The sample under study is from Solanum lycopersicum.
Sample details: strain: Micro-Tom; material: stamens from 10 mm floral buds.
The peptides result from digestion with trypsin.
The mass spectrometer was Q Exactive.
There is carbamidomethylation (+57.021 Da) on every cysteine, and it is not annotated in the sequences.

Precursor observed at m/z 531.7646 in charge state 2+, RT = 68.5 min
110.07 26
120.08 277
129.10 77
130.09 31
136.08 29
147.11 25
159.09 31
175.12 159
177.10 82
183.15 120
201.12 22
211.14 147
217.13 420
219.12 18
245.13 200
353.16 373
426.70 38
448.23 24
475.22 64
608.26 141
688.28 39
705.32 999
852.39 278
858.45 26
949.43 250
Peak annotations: 120.08 imm(F) | 175.12 y1 | 183.15 a2 | 211.14 b2 | 217.13 PF-CO internal | 245.13 PF internal | 353.16 y5^2 | 426.70 y6^2 | 448.23 y3 | 475.22 y7^2 | 608.26 y4 | 688.28 y5-NH3 | 705.32 y5 | 852.39 y6 | 949.43 y7
Best candidate: IPFPCLCR (confidence 0.99)
Modified residues: only the fixed ones | Calculated monoisotopic mass: 1061.5150 Da | Precursor mass error: -0.4 ppm | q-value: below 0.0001